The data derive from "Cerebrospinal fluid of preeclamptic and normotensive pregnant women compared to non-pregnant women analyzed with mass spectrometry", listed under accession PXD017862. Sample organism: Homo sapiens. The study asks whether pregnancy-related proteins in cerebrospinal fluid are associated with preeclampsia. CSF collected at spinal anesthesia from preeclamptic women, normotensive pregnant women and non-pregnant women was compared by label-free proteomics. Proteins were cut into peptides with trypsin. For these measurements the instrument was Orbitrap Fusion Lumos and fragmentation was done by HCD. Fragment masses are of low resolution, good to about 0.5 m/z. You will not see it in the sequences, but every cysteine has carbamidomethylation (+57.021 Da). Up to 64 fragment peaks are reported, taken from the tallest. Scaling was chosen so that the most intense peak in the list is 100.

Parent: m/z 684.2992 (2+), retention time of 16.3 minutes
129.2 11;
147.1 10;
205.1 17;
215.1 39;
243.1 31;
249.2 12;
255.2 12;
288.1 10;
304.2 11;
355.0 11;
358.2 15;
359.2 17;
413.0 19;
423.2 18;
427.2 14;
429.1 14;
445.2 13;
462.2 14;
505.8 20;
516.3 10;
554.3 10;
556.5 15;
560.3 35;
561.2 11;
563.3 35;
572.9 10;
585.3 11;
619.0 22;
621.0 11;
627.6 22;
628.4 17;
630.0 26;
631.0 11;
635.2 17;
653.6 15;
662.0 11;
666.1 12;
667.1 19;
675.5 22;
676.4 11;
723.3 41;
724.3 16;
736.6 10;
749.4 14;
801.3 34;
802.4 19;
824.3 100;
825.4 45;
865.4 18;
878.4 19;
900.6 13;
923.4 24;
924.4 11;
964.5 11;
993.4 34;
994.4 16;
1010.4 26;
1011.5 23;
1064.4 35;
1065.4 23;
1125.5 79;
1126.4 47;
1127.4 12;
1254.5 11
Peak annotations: none
First choice: unidentified
Precursor neutral mass: 1366.584 Da